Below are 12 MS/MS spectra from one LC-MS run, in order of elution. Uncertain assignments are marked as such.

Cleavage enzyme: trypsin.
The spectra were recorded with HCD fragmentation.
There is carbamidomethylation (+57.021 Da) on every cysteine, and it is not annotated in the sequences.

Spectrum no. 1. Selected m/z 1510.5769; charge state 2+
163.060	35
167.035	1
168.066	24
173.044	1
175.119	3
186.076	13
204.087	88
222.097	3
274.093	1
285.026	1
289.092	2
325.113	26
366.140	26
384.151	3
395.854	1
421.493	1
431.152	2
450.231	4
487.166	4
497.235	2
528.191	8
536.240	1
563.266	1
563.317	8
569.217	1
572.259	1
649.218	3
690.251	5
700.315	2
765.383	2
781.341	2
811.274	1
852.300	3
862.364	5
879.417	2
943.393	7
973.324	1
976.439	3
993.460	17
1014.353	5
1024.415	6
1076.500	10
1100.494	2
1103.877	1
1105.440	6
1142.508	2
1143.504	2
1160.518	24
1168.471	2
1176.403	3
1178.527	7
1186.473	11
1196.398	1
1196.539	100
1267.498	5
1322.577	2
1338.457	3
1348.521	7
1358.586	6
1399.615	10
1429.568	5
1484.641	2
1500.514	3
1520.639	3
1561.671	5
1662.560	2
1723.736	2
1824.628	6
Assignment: N[Glycan:HexNAc2Hex10]NSDISSTR
ID confidence: highly likely
Annotated peaks: 168.066 HexNAc-2H2O oxonium | 175.119 y1 | 186.076 HexNAc-H2O oxonium | 204.087 HexNAc oxonium | 366.140 HexHexNAc oxonium | 431.152 b4 | 450.231 y4 | 497.235 Y0++ | 528.191 Hex2HexNAc oxonium | 563.317 y5 | 700.315 Y2++ | 781.341 Y3++ | 862.364 Y4++ | 879.417 y8 | 943.393 Y5++ | 993.460 Y0 | 1196.539 Y1 | 1399.615 Y2 | 1561.671 Y3 | 1723.736 Y4

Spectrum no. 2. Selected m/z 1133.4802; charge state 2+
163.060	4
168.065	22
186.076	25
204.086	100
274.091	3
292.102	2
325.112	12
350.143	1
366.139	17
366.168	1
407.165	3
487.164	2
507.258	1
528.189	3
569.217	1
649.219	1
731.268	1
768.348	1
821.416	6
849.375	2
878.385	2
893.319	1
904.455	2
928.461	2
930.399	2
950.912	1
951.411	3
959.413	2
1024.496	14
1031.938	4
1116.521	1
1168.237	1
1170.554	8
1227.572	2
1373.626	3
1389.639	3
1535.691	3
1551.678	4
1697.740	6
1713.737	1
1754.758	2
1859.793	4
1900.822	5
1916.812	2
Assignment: unknown

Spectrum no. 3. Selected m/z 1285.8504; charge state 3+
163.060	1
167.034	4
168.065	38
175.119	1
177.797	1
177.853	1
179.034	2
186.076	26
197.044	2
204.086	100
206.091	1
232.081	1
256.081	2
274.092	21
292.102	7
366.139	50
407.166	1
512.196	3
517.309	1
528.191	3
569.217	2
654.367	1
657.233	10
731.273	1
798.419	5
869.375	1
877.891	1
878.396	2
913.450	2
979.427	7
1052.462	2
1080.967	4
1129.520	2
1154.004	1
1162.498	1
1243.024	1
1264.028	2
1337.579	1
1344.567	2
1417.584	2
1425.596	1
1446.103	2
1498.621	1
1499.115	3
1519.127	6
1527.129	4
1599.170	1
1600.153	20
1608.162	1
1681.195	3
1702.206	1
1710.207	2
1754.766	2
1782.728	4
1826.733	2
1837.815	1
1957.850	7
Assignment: GYYN[Glycan:HexNAc5Hex4Fuc1NeuAc1]QSEDGSHTLQR
ID confidence: highly likely
Annotated peaks: 168.065 HexNAc-2H2O oxonium | 175.119 y1 | 186.076 HexNAc-H2O oxonium | 204.086 HexNAc oxonium | 274.092 NeuAc-H2O oxonium | 292.102 NeuAc oxonium | 366.139 HexHexNAc oxonium | 512.196 HexHexNAcFuc oxonium | 517.309 y4 | 528.191 Hex2HexNAc oxonium | 654.367 y5 | 657.233 HexHexNAcNeuAc oxonium | 798.419 y7 | 877.891 Y0++ | 878.396 Y0++ 13C | 913.450 y8 | 979.427 Y1++ | 1052.462 Y1+Fuc++ | 1080.967 Y2++ | 1129.520 y10 | 1154.004 Y2+Fuc++ | 1243.024 Y4++ | 1754.766 Y0 | 1957.850 Y1

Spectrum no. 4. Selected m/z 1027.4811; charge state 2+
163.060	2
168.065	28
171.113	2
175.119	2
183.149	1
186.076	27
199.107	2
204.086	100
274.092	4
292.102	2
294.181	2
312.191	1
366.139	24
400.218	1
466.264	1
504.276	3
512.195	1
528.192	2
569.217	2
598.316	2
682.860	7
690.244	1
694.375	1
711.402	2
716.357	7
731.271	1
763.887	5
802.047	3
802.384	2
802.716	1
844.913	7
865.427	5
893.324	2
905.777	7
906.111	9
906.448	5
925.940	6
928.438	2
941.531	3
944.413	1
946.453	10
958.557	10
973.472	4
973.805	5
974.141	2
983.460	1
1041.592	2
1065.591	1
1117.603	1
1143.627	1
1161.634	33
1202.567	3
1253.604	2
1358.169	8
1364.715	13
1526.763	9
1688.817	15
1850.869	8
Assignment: TPLTANITK, glycosylated (about 1095 Da of glycan, composition uncertain)
ID confidence: highly likely
Annotated peaks: 168.065 HexNAc-2H2O oxonium | 171.113 a2 | 186.076 HexNAc-H2O oxonium | 199.107 b2 | 204.086 HexNAc oxonium | 294.181 b3-H2O | 312.191 b3 | 366.139 HexHexNAc oxonium | 400.218 int LTAN | 466.264 b5-H2O | 528.192 Hex2HexNAc oxonium | 598.316 b6 | 682.860 Y2++ | 694.375 b7-NH3 | 711.402 b7 | 763.887 Y3++ | 844.913 Y4++ | 925.940 Y5++ | 958.557 Y0 | 1161.634 Y1 | 1364.715 Y2 | 1526.763 Y3 | 1688.817 Y4 | 1850.869 Y5

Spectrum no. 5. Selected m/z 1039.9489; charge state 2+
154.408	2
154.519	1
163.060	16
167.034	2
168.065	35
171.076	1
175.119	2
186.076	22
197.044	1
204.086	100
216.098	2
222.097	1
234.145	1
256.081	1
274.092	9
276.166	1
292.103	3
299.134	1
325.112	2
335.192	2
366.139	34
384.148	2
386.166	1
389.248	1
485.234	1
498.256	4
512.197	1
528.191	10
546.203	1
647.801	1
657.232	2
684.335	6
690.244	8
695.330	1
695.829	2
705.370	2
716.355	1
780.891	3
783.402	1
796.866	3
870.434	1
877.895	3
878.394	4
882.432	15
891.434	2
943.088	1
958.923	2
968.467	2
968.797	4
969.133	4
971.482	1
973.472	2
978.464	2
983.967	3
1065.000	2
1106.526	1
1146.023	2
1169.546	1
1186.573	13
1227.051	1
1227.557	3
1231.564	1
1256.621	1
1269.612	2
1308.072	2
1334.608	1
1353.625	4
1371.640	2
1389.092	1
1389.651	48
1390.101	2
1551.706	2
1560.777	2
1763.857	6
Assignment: NTTSVWYTSK carrying about 892 Da of N-glycan of unsettled composition
ID confidence: highly likely
Annotated peaks: 168.065 HexNAc-2H2O oxonium | 186.076 HexNAc-H2O oxonium | 204.086 HexNAc oxonium | 216.098 b2 | 234.145 y2 | 299.134 b3-H2O | 335.192 y3 | 366.139 HexHexNAc oxonium | 386.166 b4-H2O | 485.234 b5-H2O | 498.256 y4 | 528.191 Hex2HexNAc oxonium | 684.335 y5 | 695.330 Y1++ | 695.829 Y1++ 13C | 783.402 y6 | 796.866 Y2++ | 870.434 y7 | 877.895 Y3++ | 878.394 Y3++ 13C | 958.923 Y4++ | 971.482 y8 | 1186.573 Y0 | 1389.651 Y1

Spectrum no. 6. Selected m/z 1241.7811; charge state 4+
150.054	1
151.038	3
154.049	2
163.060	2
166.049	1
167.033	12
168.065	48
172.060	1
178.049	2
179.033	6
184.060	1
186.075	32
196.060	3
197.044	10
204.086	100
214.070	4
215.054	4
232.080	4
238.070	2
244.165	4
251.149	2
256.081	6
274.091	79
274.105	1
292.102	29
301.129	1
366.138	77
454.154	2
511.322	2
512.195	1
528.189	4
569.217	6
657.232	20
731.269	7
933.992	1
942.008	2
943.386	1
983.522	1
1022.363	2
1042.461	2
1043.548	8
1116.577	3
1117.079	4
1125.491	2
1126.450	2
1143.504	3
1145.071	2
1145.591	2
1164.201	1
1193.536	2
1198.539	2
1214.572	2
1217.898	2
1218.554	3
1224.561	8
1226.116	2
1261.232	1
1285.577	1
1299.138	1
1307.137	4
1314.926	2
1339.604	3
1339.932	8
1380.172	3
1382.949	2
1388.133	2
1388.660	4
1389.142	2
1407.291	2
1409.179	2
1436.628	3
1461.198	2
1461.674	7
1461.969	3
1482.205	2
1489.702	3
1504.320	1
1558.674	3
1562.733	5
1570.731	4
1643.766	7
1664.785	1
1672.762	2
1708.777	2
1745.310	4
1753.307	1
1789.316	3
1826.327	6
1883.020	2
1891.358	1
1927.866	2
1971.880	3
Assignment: no confident match

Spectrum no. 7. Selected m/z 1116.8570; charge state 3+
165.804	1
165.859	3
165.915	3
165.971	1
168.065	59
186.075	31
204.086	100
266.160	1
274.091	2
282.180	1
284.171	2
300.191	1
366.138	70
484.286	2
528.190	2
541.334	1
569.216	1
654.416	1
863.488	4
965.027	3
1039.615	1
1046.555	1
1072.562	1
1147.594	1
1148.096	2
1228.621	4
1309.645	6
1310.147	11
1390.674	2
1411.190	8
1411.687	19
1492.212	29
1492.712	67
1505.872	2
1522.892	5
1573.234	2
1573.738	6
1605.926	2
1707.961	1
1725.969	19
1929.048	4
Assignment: VVTVAALGTN[Glycan:HexNAc5Hex5]ISIHK
ID confidence: highly likely
Annotated peaks: 168.065 HexNAc-2H2O oxonium | 186.075 HexNAc-H2O oxonium | 204.086 HexNAc oxonium | 266.160 y2-H2O | 282.180 b3-H2O | 284.171 y2 | 300.191 b3 | 366.138 HexHexNAc oxonium | 484.286 y4 | 528.190 Hex2HexNAc oxonium | 541.334 b6 | 654.416 b7 | 863.488 Y1++ | 965.027 Y2++ | 1039.615 b11 | 1522.892 Y0 | 1725.969 Y1 | 1929.048 Y2

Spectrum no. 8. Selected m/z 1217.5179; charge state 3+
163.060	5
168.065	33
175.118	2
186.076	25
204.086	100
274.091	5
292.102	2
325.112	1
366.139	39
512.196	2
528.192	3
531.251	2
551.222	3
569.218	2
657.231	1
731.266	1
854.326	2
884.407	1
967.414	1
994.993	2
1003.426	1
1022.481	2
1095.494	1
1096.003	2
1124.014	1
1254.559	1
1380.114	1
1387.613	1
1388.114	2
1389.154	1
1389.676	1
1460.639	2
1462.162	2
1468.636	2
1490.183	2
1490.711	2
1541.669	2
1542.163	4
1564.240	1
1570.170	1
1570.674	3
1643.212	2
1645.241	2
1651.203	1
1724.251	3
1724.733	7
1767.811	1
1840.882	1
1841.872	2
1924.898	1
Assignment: YLPVNSSLLTSDCSER carrying about 1810 Da of N-glycan of unsettled composition
ID confidence: highly likely
Annotated peaks: 168.065 HexNAc-2H2O oxonium | 175.118 y1 | 186.076 HexNAc-H2O oxonium | 204.086 HexNAc oxonium | 325.112 y5-NH3++ | 366.139 HexHexNAc oxonium | 512.196 HexHexNAcFuc oxonium | 528.192 Hex2HexNAc oxonium | 551.222 y4 | 854.326 y7 | 967.414 y8 | 1022.481 Y1++ | 1124.014 Y2++ | 1254.559 y11 | 1840.882 Y0 | 1841.872 Y0 13C

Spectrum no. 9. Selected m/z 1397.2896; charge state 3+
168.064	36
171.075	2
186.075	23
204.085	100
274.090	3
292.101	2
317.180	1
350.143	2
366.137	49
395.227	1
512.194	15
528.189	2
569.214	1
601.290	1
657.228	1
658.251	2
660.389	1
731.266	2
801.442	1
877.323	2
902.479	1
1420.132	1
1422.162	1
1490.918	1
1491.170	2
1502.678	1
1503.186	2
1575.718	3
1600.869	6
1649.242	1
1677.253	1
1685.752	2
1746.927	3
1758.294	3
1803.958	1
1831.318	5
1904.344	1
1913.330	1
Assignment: no peptide assigned

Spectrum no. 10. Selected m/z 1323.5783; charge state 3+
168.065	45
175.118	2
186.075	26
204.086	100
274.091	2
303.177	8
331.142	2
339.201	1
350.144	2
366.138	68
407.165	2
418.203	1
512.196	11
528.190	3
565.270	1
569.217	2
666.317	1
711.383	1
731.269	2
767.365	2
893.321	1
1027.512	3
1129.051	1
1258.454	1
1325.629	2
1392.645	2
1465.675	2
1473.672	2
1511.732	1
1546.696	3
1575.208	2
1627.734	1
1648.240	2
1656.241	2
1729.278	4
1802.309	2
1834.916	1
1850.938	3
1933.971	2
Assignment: GLCVLSVGANLTTFDGAR, glycosylated (about 2118 Da of glycan, composition uncertain)
ID confidence: highly likely
Annotated peaks: 168.065 HexNAc-2H2O oxonium | 175.118 y1 | 186.075 HexNAc-H2O oxonium | 204.086 HexNAc oxonium | 303.177 y3 | 331.142 b3 | 366.138 HexHexNAc oxonium | 418.203 y4 | 512.196 HexHexNAcFuc oxonium | 528.190 Hex2HexNAc oxonium | 565.270 y5 | 666.317 y6 | 767.365 y7 | 1027.512 Y1++ | 1129.051 Y2++ | 1850.938 Y0

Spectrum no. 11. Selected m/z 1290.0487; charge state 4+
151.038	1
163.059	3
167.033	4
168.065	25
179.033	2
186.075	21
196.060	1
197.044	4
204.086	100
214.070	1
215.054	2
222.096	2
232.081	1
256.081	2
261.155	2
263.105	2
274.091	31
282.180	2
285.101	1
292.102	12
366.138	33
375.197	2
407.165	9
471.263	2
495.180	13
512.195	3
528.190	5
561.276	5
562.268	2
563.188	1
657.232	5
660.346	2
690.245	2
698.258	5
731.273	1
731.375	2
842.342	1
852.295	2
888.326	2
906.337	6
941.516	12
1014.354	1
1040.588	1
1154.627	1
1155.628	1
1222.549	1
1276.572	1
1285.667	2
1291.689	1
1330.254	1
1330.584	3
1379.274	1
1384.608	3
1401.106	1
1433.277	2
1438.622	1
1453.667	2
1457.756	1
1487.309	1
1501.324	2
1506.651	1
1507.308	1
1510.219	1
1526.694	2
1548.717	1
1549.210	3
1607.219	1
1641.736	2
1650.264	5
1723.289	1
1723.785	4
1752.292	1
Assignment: M[Oxidation]HYDQSQPPYYN[Glycan:HexNAc4Hex5Fuc1NeuAc1]VTAMNVPIAVWNGGK picked at isotope +1
ID confidence: highly likely
Annotated peaks: 168.065 HexNAc-2H2O oxonium | 186.075 HexNAc-H2O oxonium | 204.086 HexNAc oxonium | 261.155 y3 | 274.091 NeuAc-H2O oxonium | 282.180 int PIA | 285.101 b2 | 292.102 NeuAc oxonium | 366.138 HexHexNAc oxonium | 375.197 y4 | 471.263 y9++ | 512.195 HexHexNAcFuc oxonium | 528.190 Hex2HexNAc oxonium | 561.276 y5 | 563.188 b4 | 657.232 HexHexNAcNeuAc oxonium | 660.346 y6 | 731.375 y7 | 842.342 b7-CH4SO | 888.326 b7-H2O | 906.337 b7 | 941.516 y9 | 1040.588 y10 | 1154.627 y11 | 1155.628 y11 13C | 1285.667 y12 | 1330.254 Y5+++ | 1330.584 Y5+++ 13C | 1457.756 y14 | 1548.717 Y0++ | 1549.210 Y0++ 13C | 1650.264 Y1++ | 1723.289 Y1+Fuc++ | 1723.785 Y1+Fuc++ 13C

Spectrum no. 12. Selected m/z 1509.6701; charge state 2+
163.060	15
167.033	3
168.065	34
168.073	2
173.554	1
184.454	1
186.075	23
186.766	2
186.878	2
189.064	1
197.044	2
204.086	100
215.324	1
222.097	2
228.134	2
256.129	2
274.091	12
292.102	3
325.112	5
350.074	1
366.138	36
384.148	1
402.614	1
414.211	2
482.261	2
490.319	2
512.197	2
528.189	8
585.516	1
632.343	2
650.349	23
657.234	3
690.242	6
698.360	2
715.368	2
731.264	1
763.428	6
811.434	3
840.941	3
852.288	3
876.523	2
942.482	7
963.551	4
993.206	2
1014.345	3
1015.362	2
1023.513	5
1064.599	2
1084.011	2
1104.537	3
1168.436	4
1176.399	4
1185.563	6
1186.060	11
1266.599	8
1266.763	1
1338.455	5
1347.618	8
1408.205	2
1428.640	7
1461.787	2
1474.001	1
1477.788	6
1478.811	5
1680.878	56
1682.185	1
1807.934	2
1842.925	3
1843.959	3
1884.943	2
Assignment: LNWTSLLPASFTK plus an N-glycan near 1541 Da; its composition is open
ID confidence: highly likely
Annotated peaks: 168.065 HexNAc-2H2O oxonium | 186.075 HexNAc-H2O oxonium | 204.086 HexNAc oxonium | 228.134 b2 | 256.129 int PAS | 366.138 HexHexNAc oxonium | 414.211 b3 | 482.261 y4 | 528.189 Hex2HexNAc oxonium | 632.343 y6-H2O | 650.349 y6 | 698.360 b6-NH3 | 715.368 b6 | 763.428 y7 | 811.434 b7-NH3 | 840.941 Y1++ | 876.523 y8 | 942.482 Y2++ | 963.551 y9 | 1023.513 Y3++ | 1064.599 y10 | 1104.537 Y4++ | 1185.563 Y5++ | 1186.060 Y5++ 13C | 1477.788 Y0 | 1680.878 Y1